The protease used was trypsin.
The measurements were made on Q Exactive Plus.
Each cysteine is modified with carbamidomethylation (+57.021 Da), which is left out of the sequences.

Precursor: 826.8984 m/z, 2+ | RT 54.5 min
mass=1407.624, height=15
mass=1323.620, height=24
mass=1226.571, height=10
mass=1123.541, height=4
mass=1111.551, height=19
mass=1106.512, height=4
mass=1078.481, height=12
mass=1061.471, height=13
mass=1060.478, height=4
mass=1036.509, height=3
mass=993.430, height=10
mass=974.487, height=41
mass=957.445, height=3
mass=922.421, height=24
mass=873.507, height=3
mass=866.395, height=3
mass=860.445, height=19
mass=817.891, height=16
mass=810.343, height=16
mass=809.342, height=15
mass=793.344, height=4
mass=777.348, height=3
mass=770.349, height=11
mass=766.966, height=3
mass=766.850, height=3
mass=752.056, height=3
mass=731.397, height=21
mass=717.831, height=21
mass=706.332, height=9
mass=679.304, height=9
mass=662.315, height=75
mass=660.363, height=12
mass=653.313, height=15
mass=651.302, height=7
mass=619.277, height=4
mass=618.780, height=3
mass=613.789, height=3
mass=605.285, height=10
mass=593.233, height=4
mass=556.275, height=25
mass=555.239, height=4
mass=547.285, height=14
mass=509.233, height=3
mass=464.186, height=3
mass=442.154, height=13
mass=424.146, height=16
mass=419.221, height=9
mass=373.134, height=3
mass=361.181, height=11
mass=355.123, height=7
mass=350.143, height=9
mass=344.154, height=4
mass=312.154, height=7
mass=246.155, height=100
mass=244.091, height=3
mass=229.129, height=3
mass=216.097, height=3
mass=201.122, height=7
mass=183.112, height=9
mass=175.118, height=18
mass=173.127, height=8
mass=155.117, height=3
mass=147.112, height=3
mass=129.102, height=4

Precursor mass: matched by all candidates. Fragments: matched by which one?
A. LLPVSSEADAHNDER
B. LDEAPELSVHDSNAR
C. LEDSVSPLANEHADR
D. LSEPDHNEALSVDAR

Answer: D
b and y ions matched in the spectrum: 2 for A, 4 for B, 3 for C and 21 for D.

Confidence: very high, 99%
Identified fragments:
- a2, 173.127
- y1, 175.118
- b2-H2O, 183.112
- b2, 201.122
- internal NE-CO, 216.097
- y2-NH3, 229.129
- internal NE, 244.091
- y2, 246.155
- b3-H2O, 312.154
- y3-NH3, 344.154
- internal PDH, 350.143
- y3, 361.181
- internal PDHN, 464.186
- y5, 547.285
- y10 2+, 556.275
- internal PDHNE, 593.233
- y11 2+, 613.789
- a6, 651.302
- y12-H2O 2+, 653.313
- y6, 660.363
- y12 2+, 662.315
- b6, 679.304
- y13-H2O 2+, 717.831
- y7, 731.397
- y14 2+, 770.349
- b7, 793.344
- parent-H2O 2+, 817.891
- y8, 860.445
- y9, 974.487
- b9, 993.430
- b10, 1106.512
- y10, 1111.551
- y11, 1226.571
- y12, 1323.620
- b13, 1407.624